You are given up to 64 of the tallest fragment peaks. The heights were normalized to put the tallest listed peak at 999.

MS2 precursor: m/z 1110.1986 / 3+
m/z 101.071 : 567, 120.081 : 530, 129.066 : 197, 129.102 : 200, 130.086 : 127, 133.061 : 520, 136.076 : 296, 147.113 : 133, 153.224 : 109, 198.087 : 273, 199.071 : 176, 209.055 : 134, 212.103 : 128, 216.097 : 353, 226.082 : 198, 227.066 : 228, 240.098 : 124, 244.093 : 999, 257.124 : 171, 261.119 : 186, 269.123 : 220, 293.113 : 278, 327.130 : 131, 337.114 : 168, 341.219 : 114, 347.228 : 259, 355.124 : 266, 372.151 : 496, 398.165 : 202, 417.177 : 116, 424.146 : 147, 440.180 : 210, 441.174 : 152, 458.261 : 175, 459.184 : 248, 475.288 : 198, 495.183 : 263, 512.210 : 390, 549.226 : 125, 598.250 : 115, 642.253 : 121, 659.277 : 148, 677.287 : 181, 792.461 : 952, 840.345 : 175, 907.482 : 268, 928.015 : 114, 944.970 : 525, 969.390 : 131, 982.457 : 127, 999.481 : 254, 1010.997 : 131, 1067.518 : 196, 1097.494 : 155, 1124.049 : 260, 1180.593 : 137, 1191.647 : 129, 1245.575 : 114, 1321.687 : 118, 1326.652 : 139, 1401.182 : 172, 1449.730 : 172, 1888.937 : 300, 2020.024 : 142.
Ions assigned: 147.113 -> y1; 347.228 -> y3; 475.288 -> y4; 792.461 -> y7; 907.482 -> y8; 1191.647 -> y10; 1449.730 -> y12; 1888.937 -> y16; 944.970 -> y16++; 1067.518 -> y18++; 1124.049 -> y19++; 1180.593 -> y20++; 1326.652 -> y22++; 244.093 -> b2; 372.151 -> b3; 459.184 -> b4; 677.287 -> b6; 840.345 -> b7; 969.390 -> b8; 129.102 -> y1-H2O; 130.086 -> y1-NH3; 458.261 -> y4-NH3; 226.082 -> b2-H2O; 227.066 -> b2-NH3; 355.124 -> b3-NH3; 441.174 -> b4-H2O; 512.210 -> b5-H2O; 659.277 -> b6-H2O; 216.097 -> a2; 212.103 -> internal PN; 257.124 -> internal QQ; 293.113 -> internal YE; 341.219 -> internal ILN; 440.180 -> internal FYE; 101.071 -> imm. Q; 120.081 -> imm. F; 136.076 -> imm. Y
Candidate: DQQSAFYEILNMPNLN(deam)EEQRN(deam)GFIQSLK (55%); alternatively DQQSAFYEILNMPN(deam)LNEEQRN(deam)GFIQSLK (40%)
From protein: Immunoglobulin G-binding protein A (spa, P38507)
Location: 103-130

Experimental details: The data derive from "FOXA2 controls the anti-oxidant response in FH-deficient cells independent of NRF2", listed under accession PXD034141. Sampled organism(s): Mus musculus. Experimental condition: strain: Fh1fl/fl cell line; material: cells; genotype: wild type (Fh1 floxed); time: 48 hours culture; extract: RIME immunoprecipitation, on-bead tryptic digest. The enzyme used for digestion was trypsin. MS2 spectra: HCD, acquired on Q Exactive HF.